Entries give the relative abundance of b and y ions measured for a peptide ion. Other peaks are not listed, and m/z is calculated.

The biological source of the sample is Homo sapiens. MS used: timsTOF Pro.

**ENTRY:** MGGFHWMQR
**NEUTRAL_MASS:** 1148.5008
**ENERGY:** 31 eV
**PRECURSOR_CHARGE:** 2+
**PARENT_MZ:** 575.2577
        m/z Rel. Int. %         Ion
     246.09         100          b3
     303.18          69          y2
     434.22          70          y3
     530.22          74          b5
     620.30          55          y4
     757.36          69          y5
     961.45          44          y7
     975.40          77          b8
    1018.47          55          y8

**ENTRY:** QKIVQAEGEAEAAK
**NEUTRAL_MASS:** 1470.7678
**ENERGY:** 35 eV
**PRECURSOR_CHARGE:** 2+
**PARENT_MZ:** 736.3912
        m/z Rel. Int. %         Ion
     257.16         100          b2
     370.24          96          b3
     418.23          68          y4
     469.31          41          b4
     489.27          57          y5
     597.37          50          b5
     675.33          54          y7
     797.45          39          b7
     804.37          95          y8
     875.41          91          y9
    1003.47          86         y10
    1102.54          64         y11
    1215.62          34         y12
    1254.63          41         b12
    1325.67          36         b13
    1343.72          64         y13

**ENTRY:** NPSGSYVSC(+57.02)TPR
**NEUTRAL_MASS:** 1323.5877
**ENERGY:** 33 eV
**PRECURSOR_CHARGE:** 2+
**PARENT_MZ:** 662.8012
        m/z Rel. Int. %         Ion
     299.14          34          b3
     373.22          24          y3
     443.19           6          b5
     533.25          60          y4
     606.25          19          b6
     620.28         100          y5
     705.32           5          b7
     719.35          45          y6
     792.35          21          b8
     882.41          38          y7
     969.45          15          y8
    1026.47          25          y9
    1053.43          12         b10
    1113.50          21         y10
    1210.55          11         y11

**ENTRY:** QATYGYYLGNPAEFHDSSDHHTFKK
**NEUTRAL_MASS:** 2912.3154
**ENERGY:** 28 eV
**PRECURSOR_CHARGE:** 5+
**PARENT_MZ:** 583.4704
        m/z Rel. Int. %         Ion
     422.28          50          y3
     456.74          65        y7++
     464.21          31          b4
     521.24          33          b5
     523.32          27          y4
     660.38          76          y5
     669.81          34       y11++
     684.30          36          b6
     743.35          64       y12++
     847.36           7          b7
     891.91         100       y15++
     912.47          29          y7
     977.45          32       y17++
    1001.43           8       b18++
    1201.56           7         y10

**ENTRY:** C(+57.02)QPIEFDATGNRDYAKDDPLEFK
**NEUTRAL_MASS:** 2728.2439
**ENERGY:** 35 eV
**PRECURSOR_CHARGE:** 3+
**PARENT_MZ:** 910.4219
        m/z Rel. Int. %         Ion
     289.10          64          b2
     386.15          81          b3
     499.23          61          b4
     633.36          30          y5
     890.37          53          b7
    1221.08         100       y21++

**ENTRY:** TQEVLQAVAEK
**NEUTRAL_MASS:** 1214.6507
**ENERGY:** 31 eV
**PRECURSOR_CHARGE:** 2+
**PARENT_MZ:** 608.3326
        m/z Rel. Int. %         Ion
     230.11          79          b2
     347.19          44          y3
     359.16         100          b3
     446.26          37          y4
     458.22          23          b4
     517.30          59          y5
     571.31          59          b5
     645.36          45          y6
     699.37          45          b6
     758.44          77          y7
     770.40          67          b7
     857.51          62          y8
     869.47          41          b8
     986.55          64          y9
    1069.55          59         b10

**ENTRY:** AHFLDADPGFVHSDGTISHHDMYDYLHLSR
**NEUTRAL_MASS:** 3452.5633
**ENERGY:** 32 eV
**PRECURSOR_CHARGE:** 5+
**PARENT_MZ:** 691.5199
        m/z Rel. Int. %         Ion
     313.19          17        y5++
     356.17         100          b3
     375.24          65          y3
     394.72          89        y6++
     469.26          60          b4
     512.29          68          y4
     533.77          32        y8++
     625.38          33          y5
     655.32          56          b6
     656.80          65       y10++
     725.33          98       y11++
     770.35          97          b7
     788.44          19          y6
    1066.53          67          y8
    1071.49          41       b20++
    1073.98          95       y18++
    1142.51          75       y19++
    1170.56          76         b11
    1197.57          29          y9
    1294.09          54       y22++
    1312.60          51         y10
    1333.57          76       b24++
    1449.66          14         y11

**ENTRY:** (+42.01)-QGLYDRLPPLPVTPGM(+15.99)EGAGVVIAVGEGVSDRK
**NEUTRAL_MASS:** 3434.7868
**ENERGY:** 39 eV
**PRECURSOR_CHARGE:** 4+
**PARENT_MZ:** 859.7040
        m/z Rel. Int. %         Ion
     473.75         100        y9++
     493.26          30        b8++
     505.27          47          y4
     509.27          98       y10++
     598.33          62       b10++
     604.34          55          y5
     661.36          42          y6
     847.43          32          y8
    1017.53          44         y10
    1130.62          11         y11
    1229.68          11         y12
    1456.81          32         y15

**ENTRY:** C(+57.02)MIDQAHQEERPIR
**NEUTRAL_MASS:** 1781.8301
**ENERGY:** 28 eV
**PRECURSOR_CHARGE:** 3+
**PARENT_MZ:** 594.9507
        m/z Rel. Int. %         Ion
     292.08          36          b2
     385.26           8          y3
     405.16          19          b3
     532.78         100        y8++
     568.30          60        y9++
     632.33          75       y10++
     648.25          15          b5
     689.84          34       y11++
     746.39          99       y12++
    1113.45          18          b9